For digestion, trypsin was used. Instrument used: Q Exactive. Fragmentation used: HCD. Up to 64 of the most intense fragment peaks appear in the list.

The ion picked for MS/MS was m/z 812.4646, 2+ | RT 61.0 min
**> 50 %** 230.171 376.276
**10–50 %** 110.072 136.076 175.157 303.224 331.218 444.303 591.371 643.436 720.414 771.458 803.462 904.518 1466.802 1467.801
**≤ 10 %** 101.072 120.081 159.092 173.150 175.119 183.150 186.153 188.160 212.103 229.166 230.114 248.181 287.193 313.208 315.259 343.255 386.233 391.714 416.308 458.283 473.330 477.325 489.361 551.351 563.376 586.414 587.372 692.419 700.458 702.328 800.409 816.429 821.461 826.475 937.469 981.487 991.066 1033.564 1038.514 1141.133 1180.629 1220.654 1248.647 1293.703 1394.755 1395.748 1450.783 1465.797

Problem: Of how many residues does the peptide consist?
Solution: 10 residues in total.

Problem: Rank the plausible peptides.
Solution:
1. [TMT6plex]-TLFETC[Carbamidomethyl]GPIK[TMT6plex] 99%

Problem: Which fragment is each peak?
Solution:
376.276	y1 +K[TMT6plex]
489.361	y2 +I
586.414	y3 +P
643.436	y4 +G
803.462	y5 +C[Carbamidomethyl]
904.518	y6 +T
1033.564	y7 +E
1180.629	y8 +F
1293.703	y9 +L
331.218	b1 +[TMT6plex]-T
444.303	b2 +L
591.371	b3 +F
720.414	b4 +E
821.461	b5 +T
981.487	b6 +C[Carbamidomethyl]
1038.514	b7 +G
1248.647	b9 +PI
303.224	a1
416.308	a2
563.376	a3
692.419	a4
1220.654	a9
120.081	imm F
230.171	tag ion

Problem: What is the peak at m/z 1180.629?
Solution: Peak m/z 1180.629 -> y8: the last 8 residues (FETCGPIK), charge 1+.

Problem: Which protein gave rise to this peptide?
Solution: Spliceosome associated factor 3, U4/U6 recycling protein (SART3, I3K6W8), residues 707 to 716.